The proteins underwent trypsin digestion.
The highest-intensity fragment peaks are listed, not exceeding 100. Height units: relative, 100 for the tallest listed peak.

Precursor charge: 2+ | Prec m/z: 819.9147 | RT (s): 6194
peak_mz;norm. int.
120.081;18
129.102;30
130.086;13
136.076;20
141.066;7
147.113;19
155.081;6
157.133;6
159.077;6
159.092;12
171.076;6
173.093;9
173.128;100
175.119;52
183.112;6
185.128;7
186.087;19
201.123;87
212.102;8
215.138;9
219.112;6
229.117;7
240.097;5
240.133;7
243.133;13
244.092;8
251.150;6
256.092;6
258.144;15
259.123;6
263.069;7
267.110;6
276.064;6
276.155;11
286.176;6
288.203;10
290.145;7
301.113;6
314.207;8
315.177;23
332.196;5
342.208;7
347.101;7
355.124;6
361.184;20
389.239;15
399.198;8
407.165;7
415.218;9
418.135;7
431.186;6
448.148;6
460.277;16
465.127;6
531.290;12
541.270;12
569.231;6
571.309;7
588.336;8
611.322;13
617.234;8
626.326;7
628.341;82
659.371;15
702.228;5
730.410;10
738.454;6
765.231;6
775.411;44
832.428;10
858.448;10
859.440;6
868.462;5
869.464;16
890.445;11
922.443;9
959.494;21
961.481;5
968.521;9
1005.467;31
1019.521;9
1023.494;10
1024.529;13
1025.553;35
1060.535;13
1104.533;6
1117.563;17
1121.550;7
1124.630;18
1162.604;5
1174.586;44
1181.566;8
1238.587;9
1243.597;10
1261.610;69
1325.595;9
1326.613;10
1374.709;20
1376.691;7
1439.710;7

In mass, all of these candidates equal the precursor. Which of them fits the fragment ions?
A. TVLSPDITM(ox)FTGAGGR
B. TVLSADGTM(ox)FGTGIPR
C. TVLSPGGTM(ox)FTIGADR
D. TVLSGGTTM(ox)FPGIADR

Option D: TVLSGGTTM(ox)FPGIADR. Matching the b and y ions to the spectrum gives 6 for A, 5 for B, 8 for C and 12 for D.

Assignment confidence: 0.99
Fragment assignments:
- 173.128: a2
- 201.123: b2
- 628.341: y6
- 1261.610: y13-CH4SO
- 175.119: y1
- 775.411: y7
- 1174.586: y12-CH4SO
- 959.494: y9-CH4SO
- 361.184: y3
- 1374.709: y14-CH4SO
- 120.081: Imm-F
- 1117.563: y11-CH4SO
- 258.144: int(LSG)
- 611.322: y6-NH3
- 1060.535: y10-CH4SO
- 531.290: y5
- 858.448: y8-CH4SO
- 1023.494: y9
- 1238.587: y12
- 922.443: y8
- 314.207: b3
- 1181.566: y11
- 240.133: int(LSG-H2O)
- 290.145: y2
- 183.112: b2-H2O